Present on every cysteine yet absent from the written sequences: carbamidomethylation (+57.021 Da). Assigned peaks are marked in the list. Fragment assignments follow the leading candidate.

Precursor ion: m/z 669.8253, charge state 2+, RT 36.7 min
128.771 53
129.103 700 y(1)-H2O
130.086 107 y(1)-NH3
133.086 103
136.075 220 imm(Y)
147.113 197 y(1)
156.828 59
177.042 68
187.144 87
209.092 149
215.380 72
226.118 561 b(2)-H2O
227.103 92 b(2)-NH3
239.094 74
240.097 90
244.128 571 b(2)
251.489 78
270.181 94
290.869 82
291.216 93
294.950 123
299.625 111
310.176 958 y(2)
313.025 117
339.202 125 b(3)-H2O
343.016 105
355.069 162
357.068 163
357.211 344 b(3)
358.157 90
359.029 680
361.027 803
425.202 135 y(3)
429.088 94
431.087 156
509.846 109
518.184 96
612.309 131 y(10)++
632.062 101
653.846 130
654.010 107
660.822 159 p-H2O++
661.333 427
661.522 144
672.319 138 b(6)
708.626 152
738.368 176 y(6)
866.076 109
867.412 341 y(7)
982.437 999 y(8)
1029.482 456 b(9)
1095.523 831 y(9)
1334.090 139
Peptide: DKLDEALEDYK [99%]
Chemical formula: C58H91N13O23 | Precursor error: +0.7 ppm | Intensity explained: 58% | Bond coverage: 9 of 10 | Protein: Tetratricopeptide repeat protein 1 (TTC1, Q99614)

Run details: Species of origin: Homo sapiens. Method used for fragmentation: HCD.